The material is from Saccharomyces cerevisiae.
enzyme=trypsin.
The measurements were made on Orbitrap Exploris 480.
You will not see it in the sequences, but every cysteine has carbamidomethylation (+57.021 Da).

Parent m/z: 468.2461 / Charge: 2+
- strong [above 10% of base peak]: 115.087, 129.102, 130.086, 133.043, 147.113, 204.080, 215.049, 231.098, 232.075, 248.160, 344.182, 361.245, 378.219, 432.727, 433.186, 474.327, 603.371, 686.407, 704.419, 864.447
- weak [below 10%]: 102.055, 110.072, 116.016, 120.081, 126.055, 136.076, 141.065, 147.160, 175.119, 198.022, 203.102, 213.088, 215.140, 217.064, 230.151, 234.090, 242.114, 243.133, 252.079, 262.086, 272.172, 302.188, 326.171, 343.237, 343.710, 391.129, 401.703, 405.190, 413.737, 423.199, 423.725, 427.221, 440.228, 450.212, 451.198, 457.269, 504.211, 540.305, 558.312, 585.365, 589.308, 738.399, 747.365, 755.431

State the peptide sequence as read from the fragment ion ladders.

Precursor: m/z 468.2461; charge: 2+; neutral mass: 934.478 Da.

y series, reading in from the C-terminus, initial value water plus a proton (19.018):
y1 147.113: +128.095 = K
y2 248.160: +101.047 = T
y3 361.245: +113.085 = L/I
y4 474.327: +113.082 = L/I
y5 603.371: +129.044 = E
y6 704.419: +101.048 = T
y7 864.447: +160.028 = C(+57.02)
The whole peptide (MH+) lies 71.04 above the last y ion, matching A

matched_peptide = ACTELLTK; calculated_mass = 934.479 Da. The masses do not tell L from I, so that choice is not read from the ladders.

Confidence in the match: 0.99
Matched peaks: Imm-E 102.055, y1-H2O 129.102, y1-NH3 130.086, Imm-C(cam) 133.043, y1 147.113, int(TE-CO) 203.102, a2 204.080, int(TE-H2O) 213.088, int(LT) 215.140, y2-H2O 230.151, int(TE) 231.098, b2 232.075, int(CT-CO) 234.090, int(EL) 243.133, y2 248.160, int(CT) 262.086, y5++ 302.188, int(TEL-H2O) 326.171, y3-H2O 343.237, y6-H2O++ 343.710, int(TEL) 344.182, y3 361.245, int(CTE) 391.129, y7-H2O++ 423.725, y7++ 432.727, int(TELL) 457.269, y4 474.327, int(CTEL) 504.211, y5-H2O 585.365, y5 603.371, y6-H2O 686.407, y6 704.419, y7 864.447